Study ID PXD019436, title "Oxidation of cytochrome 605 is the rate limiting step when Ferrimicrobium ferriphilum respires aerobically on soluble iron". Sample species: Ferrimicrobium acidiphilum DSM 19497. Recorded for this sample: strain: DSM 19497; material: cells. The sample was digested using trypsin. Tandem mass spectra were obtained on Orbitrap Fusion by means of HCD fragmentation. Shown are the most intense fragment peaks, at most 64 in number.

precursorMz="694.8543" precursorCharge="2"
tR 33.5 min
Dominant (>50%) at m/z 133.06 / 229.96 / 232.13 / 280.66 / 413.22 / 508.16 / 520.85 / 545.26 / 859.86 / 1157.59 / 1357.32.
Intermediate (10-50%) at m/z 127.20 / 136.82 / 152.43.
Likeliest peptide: ITADGSSIVGGQAVN (prob. 60%); else another sequence or form (prob. 40%)
Precursor neutral mass: 1387.694 Da
Peak assignments: 133.06 y1, 232.13 y2, 545.26 b6, 1157.59 b13